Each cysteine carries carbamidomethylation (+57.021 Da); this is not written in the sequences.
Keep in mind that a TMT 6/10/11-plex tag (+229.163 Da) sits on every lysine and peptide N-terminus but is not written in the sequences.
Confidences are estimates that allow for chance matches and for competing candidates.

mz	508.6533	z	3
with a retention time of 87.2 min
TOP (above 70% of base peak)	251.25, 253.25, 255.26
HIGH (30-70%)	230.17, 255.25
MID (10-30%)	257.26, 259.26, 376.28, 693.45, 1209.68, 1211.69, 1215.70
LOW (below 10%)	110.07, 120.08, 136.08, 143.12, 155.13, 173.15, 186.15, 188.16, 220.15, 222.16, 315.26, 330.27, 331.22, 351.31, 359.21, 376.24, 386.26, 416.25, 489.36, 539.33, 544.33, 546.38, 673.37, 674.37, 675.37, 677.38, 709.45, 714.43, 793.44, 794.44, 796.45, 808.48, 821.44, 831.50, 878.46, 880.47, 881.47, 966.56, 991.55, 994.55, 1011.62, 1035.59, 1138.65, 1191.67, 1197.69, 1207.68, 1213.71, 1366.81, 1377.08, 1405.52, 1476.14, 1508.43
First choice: EKDFGIK (confidence 0.90)
Error: +3.5 ppm; Share of listed intensity explained: 15%; Source protein: Plastin-3 (MGAL_10B016256, A0A8B6C763); Residues: 83-89; Taxon: Mytilus galloprovincialis; Residues whose order the peaks leave open: none
Explained peaks: 230.17 -> intact tag; 376.28 -> y1; 693.45 -> y4; 546.38 -> y3; 489.36 -> y2; 359.21 -> b1; 331.22 -> a1; 1035.59 -> b5; 416.25 -> b3 2+; 808.48 -> y5; 831.50 -> b3; 120.08 -> imm. F

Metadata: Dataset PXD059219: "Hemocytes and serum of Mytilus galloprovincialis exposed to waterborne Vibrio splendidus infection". In terms of species, the sample is from Mytilus galloprovincialis. Sample conditions: run type: fraction series; material: hemocytes; tmt mix: 5 control and 5 Vibrio splendidus infected pools; fraction: high pH fraction 6. Digestion protease: trypsin. These spectra were measured on LTQ Orbitrap Elite.